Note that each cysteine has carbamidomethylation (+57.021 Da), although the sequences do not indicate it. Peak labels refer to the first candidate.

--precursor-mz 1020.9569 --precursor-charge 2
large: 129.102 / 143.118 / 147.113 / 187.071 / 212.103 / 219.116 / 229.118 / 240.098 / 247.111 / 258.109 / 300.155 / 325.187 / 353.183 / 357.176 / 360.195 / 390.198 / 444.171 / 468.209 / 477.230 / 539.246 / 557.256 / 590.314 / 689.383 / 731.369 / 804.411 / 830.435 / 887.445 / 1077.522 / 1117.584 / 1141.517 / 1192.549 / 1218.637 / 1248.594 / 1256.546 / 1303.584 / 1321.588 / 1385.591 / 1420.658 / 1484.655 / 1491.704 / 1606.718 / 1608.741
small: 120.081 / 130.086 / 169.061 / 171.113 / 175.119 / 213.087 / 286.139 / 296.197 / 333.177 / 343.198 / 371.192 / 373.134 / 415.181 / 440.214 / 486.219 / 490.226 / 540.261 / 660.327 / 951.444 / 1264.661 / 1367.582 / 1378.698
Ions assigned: 147.113 = y1; 333.177 = y3; 390.198 = y4; 477.230 = y5; 590.314 = y6; 689.383 = y7; 804.411 = y8; 951.444 = y9; 1141.517 = y10; 1256.546 = y11; 1385.591 = y12; 1484.655 = y13; 187.071 = b2; 258.109 = b3; 371.192 = b4; 486.219 = b5; 557.256 = b6; 129.102 = y1-H2O; 130.086 = y1-NH3; 887.445 = y9-CH4SO; 1077.522 = y10-CH4SO; 1192.549 = y11-CH4SO; 1321.588 = y12-CH4SO; 1367.582 = y12-H2O; 1420.658 = y13-CH4SO; 1491.704 = y14-CH4SO; 1606.718 = y15-CH4SO; 169.061 = b2-H2O; 240.098 = b3-H2O; 353.183 = b4-H2O; 468.209 = b5-H2O; 539.246 = b6-H2O; 343.198 = a4; 143.118 = int AV-CO; 171.113 = int AV; 229.118 = int LD; 286.139 = int DAV; 300.155 = int ALD; 357.176 = int GALD; 415.181 = int DAVE
Plausible peptides: {"EGALDAVEDW[Trp->Kynurenin]M[Oxidation]DVLSGGEK": "90%"}
Mods: oxidation to kynurenine on W10 and oxidation on M11
Formula: C85H133N21O35S
Calculated monoisotopic mass: 2039.8994 Da
Bond coverage: 16 of 18
Precursor neutral mass: 2039.899 Da

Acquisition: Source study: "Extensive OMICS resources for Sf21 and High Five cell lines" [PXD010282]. Organisms in this study: Spodoptera frugiperda and Trichoplusia ni. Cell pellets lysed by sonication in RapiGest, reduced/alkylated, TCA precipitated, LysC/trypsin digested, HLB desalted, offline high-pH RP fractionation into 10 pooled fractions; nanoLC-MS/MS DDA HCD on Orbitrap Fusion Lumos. Sample conditions: strain: Sf21; material: cells; extract: tryptic peptides, high pH reversed-phase prefractionated; method: MaxQuant Andromeda peak list, HCD FTMS. Cleaved with trypsin. Note that fragments of known charge are reported as if singly charged.